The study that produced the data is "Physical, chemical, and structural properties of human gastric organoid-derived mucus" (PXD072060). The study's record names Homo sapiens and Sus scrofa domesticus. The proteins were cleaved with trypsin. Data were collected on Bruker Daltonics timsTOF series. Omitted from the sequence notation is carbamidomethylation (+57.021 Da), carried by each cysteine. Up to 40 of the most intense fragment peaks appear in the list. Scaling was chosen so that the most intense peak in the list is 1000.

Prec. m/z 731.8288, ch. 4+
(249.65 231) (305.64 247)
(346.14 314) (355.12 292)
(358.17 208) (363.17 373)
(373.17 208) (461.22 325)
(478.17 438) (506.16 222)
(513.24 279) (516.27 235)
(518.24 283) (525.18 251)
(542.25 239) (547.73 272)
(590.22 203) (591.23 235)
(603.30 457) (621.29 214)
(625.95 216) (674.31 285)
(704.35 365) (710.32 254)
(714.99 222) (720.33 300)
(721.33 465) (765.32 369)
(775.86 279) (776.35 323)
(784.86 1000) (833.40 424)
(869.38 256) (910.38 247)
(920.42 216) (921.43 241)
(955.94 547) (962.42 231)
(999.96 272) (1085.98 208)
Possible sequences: {"EAYCLQYSNNLQEDIYSETSGHFR": 0.90}
Monoisotopic mass: 2923.2719 Da | Mass error: +4.8 ppm | Share of listed intensity explained: 42% | Bonds covered: 8 of 23 | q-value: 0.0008 | Neutral mass: 2923.286 Da
Peaks accounted for:
516.27  y4+
603.30  y5+
704.35  y6+
833.40  y7+
920.42  y8+
542.25  y9++
784.86  y13++
765.32  b6+
775.86  y13-H2O++
776.35  y13-NH3++
346.14  b3-H2O+
506.16  b4-H2O+
910.38  b7-H2O+
358.17  int EDI
921.43  y8+ 13C